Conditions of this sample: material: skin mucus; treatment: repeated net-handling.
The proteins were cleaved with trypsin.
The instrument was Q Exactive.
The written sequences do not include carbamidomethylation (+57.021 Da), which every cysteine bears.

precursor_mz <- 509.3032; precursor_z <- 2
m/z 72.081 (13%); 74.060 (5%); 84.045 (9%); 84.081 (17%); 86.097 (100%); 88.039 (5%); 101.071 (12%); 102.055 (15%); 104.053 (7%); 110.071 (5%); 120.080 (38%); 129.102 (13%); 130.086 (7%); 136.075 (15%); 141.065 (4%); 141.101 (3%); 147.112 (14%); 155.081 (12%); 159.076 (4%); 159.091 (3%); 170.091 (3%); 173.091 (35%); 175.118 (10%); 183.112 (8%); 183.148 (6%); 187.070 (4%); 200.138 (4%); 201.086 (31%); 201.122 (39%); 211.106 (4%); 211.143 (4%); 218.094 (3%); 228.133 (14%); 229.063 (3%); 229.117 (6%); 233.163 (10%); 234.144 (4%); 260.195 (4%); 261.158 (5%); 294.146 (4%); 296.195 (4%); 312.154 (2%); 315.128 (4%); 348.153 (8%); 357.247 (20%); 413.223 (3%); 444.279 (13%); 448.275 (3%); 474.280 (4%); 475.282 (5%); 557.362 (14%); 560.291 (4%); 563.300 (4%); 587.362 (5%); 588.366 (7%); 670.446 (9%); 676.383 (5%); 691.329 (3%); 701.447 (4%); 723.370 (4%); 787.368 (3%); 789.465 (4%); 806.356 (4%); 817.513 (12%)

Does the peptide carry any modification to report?
Negative.

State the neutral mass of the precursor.
The calculation (m/z − 1.00728) × 2 returns 1016.592 Da.

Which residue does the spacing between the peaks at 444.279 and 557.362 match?
Gap: 113.083 | Match: leucine or isoleucine (L/I) | Residue mass: 113.084

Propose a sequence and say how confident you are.
AEFLLSPLK [near certain]

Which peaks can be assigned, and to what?
immonium L/I at 86.10 | internal LS at 201.12 | immonium F at 120.08 | a2 at 173.09 | b2 at 201.09 | y3 at 357.25 | immonium K-17 at 84.08 | immonium E at 102.06 | y1 at 147.11 | y5 at 557.36 | y1-18 at 129.10 | y4 at 444.28 | y7 at 817.51 | internal FL-28 at 233.16 | immonium E-18 at 84.05 | y6 at 670.45 | internal LS-18 at 183.11 | b3 at 348.15 | y1-17 at 130.09 | internal PL-28 at 183.15 | internal FL at 261.16 | internal PL at 211.14 | y2 at 260.20

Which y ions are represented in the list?
y1, y2, y3, y4, y5, y6 and y7.